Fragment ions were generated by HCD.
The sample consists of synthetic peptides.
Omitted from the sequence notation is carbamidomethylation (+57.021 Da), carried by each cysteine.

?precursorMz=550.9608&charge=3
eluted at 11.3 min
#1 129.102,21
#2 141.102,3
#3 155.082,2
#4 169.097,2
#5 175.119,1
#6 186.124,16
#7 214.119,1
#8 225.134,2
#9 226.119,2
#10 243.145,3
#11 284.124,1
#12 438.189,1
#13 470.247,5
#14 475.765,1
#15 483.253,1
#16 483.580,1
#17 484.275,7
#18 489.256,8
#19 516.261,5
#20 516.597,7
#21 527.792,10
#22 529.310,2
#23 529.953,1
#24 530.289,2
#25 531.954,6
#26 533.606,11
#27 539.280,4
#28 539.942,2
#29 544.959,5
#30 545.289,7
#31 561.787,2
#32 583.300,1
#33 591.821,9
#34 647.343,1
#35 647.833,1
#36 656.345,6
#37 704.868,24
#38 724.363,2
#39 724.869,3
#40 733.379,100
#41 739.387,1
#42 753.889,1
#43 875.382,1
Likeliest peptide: GKGPEQSPQGRPVGTR
Probability: 99%
Runners-up: none close
Elemental formula: C68H115N25O23 | Mass error: +0.5 ppm | Intensity explained: 77% | Observed mass: 1649.861 Da
Fragment ions: {"internal-GP": 155.08, "b2-NH3": 169.10, "y1": 175.12, "b2": 186.12, "b3-H2O": 225.13, "b3-NH3": 226.12, "b3": 243.15, "internal-GPE": 284.12, "y13+++": 470.25, "y9-NH3++": 475.77, "y9++": 484.28, "y14+++": 489.26, "y10++": 527.79, "y5": 529.31, "y15+++": 531.95, "precursor-H2O+++": 544.96, "precursor-NH3+++": 545.29, "b11++": 561.79, "y11++": 591.82, "y12-H2O++": 647.34, "y12-NH3++": 647.83, "y12++": 656.35, "y13++": 704.87, "y14-NH3++": 724.87, "y14++": 733.38}